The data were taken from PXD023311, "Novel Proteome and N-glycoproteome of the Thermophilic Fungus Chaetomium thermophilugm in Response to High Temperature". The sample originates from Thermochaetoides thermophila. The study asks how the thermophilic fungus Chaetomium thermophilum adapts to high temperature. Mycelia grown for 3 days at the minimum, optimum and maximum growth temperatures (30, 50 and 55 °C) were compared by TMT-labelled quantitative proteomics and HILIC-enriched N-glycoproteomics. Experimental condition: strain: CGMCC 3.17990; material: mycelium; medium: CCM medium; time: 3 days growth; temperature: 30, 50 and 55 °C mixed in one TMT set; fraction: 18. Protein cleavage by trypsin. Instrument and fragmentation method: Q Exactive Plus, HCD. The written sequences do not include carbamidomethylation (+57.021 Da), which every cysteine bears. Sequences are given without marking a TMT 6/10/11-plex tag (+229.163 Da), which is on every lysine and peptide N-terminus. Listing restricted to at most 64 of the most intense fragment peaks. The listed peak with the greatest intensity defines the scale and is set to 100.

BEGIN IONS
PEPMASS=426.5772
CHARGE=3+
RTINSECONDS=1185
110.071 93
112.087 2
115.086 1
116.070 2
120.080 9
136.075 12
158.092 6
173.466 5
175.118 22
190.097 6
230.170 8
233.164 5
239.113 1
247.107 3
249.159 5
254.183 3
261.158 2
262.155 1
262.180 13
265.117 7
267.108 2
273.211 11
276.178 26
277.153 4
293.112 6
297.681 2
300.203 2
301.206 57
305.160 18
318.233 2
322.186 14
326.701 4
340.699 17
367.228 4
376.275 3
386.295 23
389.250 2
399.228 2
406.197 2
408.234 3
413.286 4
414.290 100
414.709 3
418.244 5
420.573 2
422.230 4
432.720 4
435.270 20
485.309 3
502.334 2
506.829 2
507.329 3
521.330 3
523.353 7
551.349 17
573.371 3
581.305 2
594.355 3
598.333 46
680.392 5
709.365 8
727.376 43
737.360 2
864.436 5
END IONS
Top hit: AIHEYLFR
Conf.: 99%
Close rivals: none close
Modified residues: only the fixed ones | Monoisotopic mass: 1276.7131 Da | Error: -2.6 ppm | Explained intensity: 88% | Residues whose order the peaks leave open: none
Labelled peaks: 175.118 [y1 +R], 322.186 [y2 +F], 435.270 [y3 +L], 598.333 [y4 +Y], 727.376 [y5 +E], 864.436 [y6 +H], 432.720 [y6(2+)], 301.206 [b1 +A], 414.290 [b2 +I], 551.349 [b3 +H], 276.178 [b3(2+)], 680.392 [b4 +E], 340.699 [b4(2+)], 422.230 [b5(2+) +Y], 158.092 [y1-NH3], 305.160 [y2-NH3], 418.244 [y3-NH3], 581.305 [y4-NH3], 709.365 [y5-H2O], 273.211 [a1], 386.295 [a2], 523.353 [a3], 420.573 [p-H2O(3+)], 233.164 [internal LF-CO], 239.113 [internal HE-CO], 249.159 [internal YL-CO], 261.158 [internal LF], 265.117 [internal EY-CO], 267.108 [internal HE], 277.153 [internal YL], 293.112 [internal EY], 406.197 [internal EYL], 110.071 [immonium H], 112.087 [immonium R-NH3], 120.080 [immonium F], 136.075 [immonium Y], 230.170 [cleaved tag]
Probably co-isolated: HLGGLAIITR [z=3] - 389.250 [y3], 502.334 [y4], 573.371 [y5], 594.355 [b4]